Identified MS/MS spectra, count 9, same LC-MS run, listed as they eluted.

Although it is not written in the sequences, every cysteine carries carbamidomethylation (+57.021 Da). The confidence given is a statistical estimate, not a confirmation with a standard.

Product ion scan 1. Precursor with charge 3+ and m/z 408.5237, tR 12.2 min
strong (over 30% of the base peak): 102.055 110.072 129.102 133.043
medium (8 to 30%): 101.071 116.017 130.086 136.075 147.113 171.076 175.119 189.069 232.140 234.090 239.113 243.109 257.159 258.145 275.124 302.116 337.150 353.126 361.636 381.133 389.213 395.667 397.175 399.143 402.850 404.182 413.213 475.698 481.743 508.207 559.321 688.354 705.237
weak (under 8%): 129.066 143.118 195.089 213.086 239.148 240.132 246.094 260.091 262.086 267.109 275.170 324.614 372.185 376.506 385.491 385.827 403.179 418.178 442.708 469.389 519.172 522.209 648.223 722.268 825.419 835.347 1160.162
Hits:
1) CTHHEGLNQK	almost certain, 99%
Mods: only the fixed ones
Mass error: -1.7 ppm
Order taken from the database: C1-T2
Peak identities: y1-H2O 129.10; imm. H 110.07; a1 133.04; imm. E 102.06; y1 147.11; y1-NH3 130.09; y5 559.32; y2-NH3 258.15; imm. Q 101.07; a2 234.09; y7++ 413.21; TH internal 239.11; y3 389.21; HH internal 275.12; y8++ 481.74; b6++ 361.64; b3 399.14; y2-H2O 257.16; y6 688.35; parent-NH3+++ 402.85; b3-H2O 381.13; NQ internal 243.11; y3-NH3 372.19; y7 825.42; b7 835.35; b6 722.27; HE internal 267.11; b2 262.09; y2 275.17; b7++ 418.18

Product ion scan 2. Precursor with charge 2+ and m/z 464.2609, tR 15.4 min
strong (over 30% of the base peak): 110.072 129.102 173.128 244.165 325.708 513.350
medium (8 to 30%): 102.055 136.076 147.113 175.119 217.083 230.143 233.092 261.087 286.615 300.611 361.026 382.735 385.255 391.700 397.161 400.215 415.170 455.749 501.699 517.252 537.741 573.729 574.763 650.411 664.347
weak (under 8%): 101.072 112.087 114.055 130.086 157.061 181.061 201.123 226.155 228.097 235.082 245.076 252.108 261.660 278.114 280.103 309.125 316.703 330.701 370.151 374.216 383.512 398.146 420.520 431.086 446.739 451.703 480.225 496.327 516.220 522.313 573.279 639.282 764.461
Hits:
1) YNHPLRK	highly likely, 90%
Mods: none
Mass error: -1.5 ppm
Order taken from the database: P4-R6
Peak identities: y4 513.35; imm. H 110.07; y5++ 325.71; y1-H2O 129.10; imm. Y 136.08; y5 650.41; b3 415.17; parent-NH3++ 455.75; y1 147.11; b3-H2O 397.16; y6++ 382.74; b2-NH3 261.09; b3-NH3 398.15; y1-NH3 130.09; NH internal 252.11; y6-NH3++ 374.22; b2 278.11; imm. R-NH3 112.09; y4-NH3 496.33; y6 764.46

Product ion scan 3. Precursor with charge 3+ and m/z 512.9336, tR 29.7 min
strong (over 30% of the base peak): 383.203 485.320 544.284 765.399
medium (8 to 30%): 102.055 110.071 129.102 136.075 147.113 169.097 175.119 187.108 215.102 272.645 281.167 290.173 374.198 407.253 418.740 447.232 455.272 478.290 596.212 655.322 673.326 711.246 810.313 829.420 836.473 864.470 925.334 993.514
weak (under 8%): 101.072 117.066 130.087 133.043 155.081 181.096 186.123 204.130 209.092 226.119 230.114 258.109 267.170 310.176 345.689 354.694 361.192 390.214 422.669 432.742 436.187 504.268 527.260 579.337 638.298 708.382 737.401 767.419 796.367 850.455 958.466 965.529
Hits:
1) RLHATEGVEPGSQR	almost certain, 99%
Mods: none
Mass error: -1.0 ppm
Order taken from the database: R1-H3, S12-Q13
Peak identities: y5 544.28; b7++ 383.20; b7 765.40; y5++ 272.65; y1 175.12; y4 447.23; y6 673.33; imm. E 102.06; b8 864.47; imm. H 110.07; a8 836.47; b3 407.25; b7-H2O++ 374.20; y8 829.42; b9 993.51; b5-H2O++ 281.17; b5++ 290.17; y6-H2O 655.32; b4 478.29; b6++ 354.69; b6 708.38; imm. Q 101.07; b6-H2O++ 345.69; y5-NH3 527.26; b8++ 432.74; b3++ 204.13; b5 579.34; y3 390.21; y9 958.47; PG internal 155.08

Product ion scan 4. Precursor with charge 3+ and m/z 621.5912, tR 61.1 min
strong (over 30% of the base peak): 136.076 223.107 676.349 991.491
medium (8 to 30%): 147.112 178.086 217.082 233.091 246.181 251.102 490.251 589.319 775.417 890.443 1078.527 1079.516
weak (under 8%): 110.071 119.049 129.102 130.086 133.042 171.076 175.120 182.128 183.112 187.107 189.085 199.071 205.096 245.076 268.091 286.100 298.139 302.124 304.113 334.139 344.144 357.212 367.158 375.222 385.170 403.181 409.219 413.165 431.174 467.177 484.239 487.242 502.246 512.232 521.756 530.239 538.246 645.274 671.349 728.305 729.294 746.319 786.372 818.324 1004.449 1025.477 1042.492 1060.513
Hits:
1) QVCSSCHSMDYVAYR	highly likely, 90%
Mods: only the fixed ones
Mass error: -1.5 ppm
Order taken from the database: Q1-V2, C3-H7, S8-M9, Y11-V12, A13-Y14
Peak identities: imm. Y 136.08; y8 1004.45; imm. C(cam) 133.04; y13++ 818.32; y5 671.35; imm. H 110.07; y12-H2O++ 729.29; y6 786.37; y3 409.22; y1 175.12

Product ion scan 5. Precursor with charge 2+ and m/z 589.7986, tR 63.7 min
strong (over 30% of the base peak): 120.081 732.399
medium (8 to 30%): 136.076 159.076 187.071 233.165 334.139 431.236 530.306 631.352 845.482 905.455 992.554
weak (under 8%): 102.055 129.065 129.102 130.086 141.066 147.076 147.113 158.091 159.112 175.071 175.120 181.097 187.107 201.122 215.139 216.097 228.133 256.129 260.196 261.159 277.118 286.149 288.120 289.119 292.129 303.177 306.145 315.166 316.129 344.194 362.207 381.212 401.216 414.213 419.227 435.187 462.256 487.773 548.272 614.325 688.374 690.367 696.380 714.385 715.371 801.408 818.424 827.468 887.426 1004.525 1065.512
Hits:
1) SSVSQVESDLK	highly likely, 90%
Mods: none
Mass error: +0.0 ppm
Order taken from the database: V6-E7, S8-D9
Peak identities: y8 905.46; y6 690.37; b3-H2O 256.13; y1-H2O 129.10; y2 260.20; b2 175.07; y4 462.26; imm. E 102.06; a2 147.08; y1 147.11; y7 818.42; y9 1004.53; y1-NH3 130.09

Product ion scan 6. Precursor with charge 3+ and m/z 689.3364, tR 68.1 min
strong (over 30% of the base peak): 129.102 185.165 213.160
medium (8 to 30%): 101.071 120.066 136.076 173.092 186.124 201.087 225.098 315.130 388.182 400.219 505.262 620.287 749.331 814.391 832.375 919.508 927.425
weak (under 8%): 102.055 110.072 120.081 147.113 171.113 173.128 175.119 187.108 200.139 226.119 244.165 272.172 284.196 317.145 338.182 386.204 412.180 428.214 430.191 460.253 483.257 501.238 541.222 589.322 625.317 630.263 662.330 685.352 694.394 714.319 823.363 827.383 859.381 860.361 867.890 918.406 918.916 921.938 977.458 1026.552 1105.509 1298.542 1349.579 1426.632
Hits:
1) LVAENLKEEYQEDGKEAT	almost certain, 99%
Mods: none
Mass error: +1.1 ppm
Order taken from the database: L1-V2, N5-L6, Y10-Q11, G14-A17
Peak identities: a2 185.17; b2 213.16; imm. Y 136.08; AEN internal 315.13; y16++ 927.43; AE internal 201.09; y5 505.26; GK internal 186.12; y1 120.07; y6 620.29; y7 749.33; imm. Q 101.07; y2-H2O 173.09; AENL internal 428.21; y1-H2O 102.06; y8-H2O++ 430.19; b3 284.20; y11 1298.54; y8-NH3 860.36; y16-NH3++ 918.92; GKEA internal 386.20; y14++ 827.38; b9 1026.55; y8-H2O 859.38; VA internal 171.11; y12 1426.63

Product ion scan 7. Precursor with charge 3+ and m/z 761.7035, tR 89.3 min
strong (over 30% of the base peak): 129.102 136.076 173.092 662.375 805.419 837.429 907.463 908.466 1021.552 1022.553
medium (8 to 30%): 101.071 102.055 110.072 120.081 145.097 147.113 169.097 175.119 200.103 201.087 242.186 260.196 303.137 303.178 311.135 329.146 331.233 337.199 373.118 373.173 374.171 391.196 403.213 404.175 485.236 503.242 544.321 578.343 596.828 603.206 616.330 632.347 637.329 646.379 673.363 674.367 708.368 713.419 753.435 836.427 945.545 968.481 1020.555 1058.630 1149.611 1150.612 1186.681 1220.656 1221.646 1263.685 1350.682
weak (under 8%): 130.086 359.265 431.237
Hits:
1) LKQTLEPCDTEYPAFVSER	highly likely, 90%
Mods: only the fixed ones
Mass error: -0.1 ppm
Order taken from the database: L1-K2, Q3-E6, P7-E11, F15-V16, S17-E18
Peak identities: y7 805.42; imm. Y 136.08; y7++ 403.21; y8 968.48; y1 175.12; y5 637.33; y6 708.37; imm. Q 101.07; b6 713.42; PCD internal 373.12; y3 391.20; imm. E 102.06; PCDTE internal 603.21; b2 242.19; y3-NH3 374.17; imm. F 120.08
Apparently also in the isolation window: KAHQLWLSVEALK, 2+, precursor 761.94. Ions: y1 147.11; y2 260.20; y3 331.23; b3 337.20; b5 578.34; y6 646.38; y8 945.55; y9 1058.63; y10 1186.68; b11 1263.69

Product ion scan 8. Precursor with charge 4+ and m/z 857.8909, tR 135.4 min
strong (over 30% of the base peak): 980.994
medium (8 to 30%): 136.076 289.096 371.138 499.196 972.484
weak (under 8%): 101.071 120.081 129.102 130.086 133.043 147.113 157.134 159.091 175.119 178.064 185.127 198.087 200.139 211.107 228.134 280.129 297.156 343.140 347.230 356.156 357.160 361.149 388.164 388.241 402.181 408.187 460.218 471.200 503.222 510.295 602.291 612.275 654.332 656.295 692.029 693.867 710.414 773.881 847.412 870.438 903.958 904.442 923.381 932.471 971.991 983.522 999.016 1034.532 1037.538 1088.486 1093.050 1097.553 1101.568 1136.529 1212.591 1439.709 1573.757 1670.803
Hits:
1) SSWVMTCAYAPSGNFVACGGLDNICSIYSLK	highly likely, 90%
Mods: only the fixed ones
Mass error: -0.0 ppm
Order taken from the database: S1-W3, M5-A8, Y9-A10, P11-V16, A17-C18, G19-L21, S26-I27, S29-L30
Peak identities: imm. Y 136.08; y11-H2O++ 654.33; imm. C(cam) 133.04; y7 870.44; imm. F 120.08; imm. W 159.09; b3-H2O 343.14; y4 510.30; b3 361.15; y21++ 1136.53; y10 1212.59; y3 347.23; y6 710.41; y1 147.11; y15 1670.80; b4 460.22; y8 983.52; y13 1439.71; y1-NH3 130.09; y1-H2O 129.10; y9 1097.55; b8 923.38

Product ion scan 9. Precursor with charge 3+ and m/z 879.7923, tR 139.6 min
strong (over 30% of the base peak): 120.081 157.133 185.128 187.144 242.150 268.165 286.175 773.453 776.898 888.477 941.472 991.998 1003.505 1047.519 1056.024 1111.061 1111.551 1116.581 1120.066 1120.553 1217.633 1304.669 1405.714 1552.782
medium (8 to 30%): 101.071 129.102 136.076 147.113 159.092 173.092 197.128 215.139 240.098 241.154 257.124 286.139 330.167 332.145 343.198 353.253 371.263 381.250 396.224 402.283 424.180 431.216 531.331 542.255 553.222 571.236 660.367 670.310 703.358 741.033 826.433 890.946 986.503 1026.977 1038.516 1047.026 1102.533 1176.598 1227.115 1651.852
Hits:
1) IATIQQTTEVFTSTLDDLEERVK	almost certain, 99%
Mods: none
Mass error: +0.2 ppm
Order taken from the database: I1-A2, R21-V22
Peak identities: b3 286.18; b2 185.13; b3-H2O 268.17; y19-NH3++ 1111.55; TI-CO internal 187.14; y13 1552.78; imm. F 120.08; y11 1304.67; y18-NH3++ 1047.52; y12 1405.71; y8 1003.51; y17++ 992.00; y7 888.48; a2 157.13; y18++ 1056.02; IQ internal 242.15; y16++ 941.47; y6 773.45; y19++ 1120.07; y10 1217.63; y9 1116.58; y13++ 776.90; y19-H2O++ 1111.06; b4-H2O 381.25; TI internal 215.14; QQ internal 257.12; y14 1651.85; y18-H2O++ 1047.03; y14++ 826.43; y4 531.33; y15++ 890.95; y20++ 1176.60; y12++ 703.36; y5 660.37; imm. Q 101.07; y3 402.28; y1-H2O 129.10; AT internal 173.09; y1 147.11; b9 986.50; TTE internal 332.15; y21++ 1227.12; TIQ internal 343.20; TTEV internal 431.22; TEV internal 330.17; TI-H2O internal 197.13

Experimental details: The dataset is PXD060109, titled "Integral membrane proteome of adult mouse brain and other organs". organism=Mus musculus. Membrane preparations extracted with 100 mM Na2CO3 pH 11, pellets solubilized in ComplexioLyte91, short SDS-PAGE, in-gel tryptic digestion; nanoLC C18 reversed-phase, LTQ Orbitrap XL (also Q Exactive HF-X), label-free quantification. Conditions of this sample: genotype: wild type; material: forebrain; extract: integral membrane fraction (carbonate-extracted); time: adult. Protease for the digest: trypsin.